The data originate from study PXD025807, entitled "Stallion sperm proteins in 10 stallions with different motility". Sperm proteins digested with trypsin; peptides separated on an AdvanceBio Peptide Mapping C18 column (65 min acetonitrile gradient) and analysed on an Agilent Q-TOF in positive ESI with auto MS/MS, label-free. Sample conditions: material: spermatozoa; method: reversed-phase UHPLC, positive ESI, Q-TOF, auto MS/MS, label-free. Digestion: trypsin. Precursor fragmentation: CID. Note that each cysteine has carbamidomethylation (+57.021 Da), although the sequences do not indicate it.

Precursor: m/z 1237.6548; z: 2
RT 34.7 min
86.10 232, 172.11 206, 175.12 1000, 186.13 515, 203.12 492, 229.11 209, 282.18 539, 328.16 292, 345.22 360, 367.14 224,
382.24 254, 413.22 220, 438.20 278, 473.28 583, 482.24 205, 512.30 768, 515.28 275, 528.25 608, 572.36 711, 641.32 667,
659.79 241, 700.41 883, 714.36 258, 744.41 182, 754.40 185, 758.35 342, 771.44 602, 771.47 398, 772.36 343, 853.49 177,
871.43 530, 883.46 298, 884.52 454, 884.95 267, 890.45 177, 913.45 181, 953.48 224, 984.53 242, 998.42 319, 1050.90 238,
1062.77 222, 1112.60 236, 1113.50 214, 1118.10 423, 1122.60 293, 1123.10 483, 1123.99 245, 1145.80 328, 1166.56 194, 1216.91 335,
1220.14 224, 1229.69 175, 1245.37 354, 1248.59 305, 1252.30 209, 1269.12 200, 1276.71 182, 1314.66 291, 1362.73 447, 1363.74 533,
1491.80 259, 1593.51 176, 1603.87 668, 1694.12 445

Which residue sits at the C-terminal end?
That is arginine (R).

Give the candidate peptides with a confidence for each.
VMPALMDILQSDYILAQVQAVR
Match confidence: probable, 90%
Also possible: none in contention

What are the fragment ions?
86.10,Imm-L/I
175.12,y1
203.12,a2
229.11,int DI
282.18,int PAL
328.16,b3
345.22,y3
413.22,int MPAL
473.28,y4
512.30,b5
528.25,int PALMD
572.36,y5
700.41,y6
758.35,b7
771.44,y7
871.43,b8
884.52,y8
984.53,b9
1112.60,b10
1122.60,y20^2
1123.10,y20^2+i
1314.66,b12
1362.73,y12
1363.74,y12+i
1603.87,y14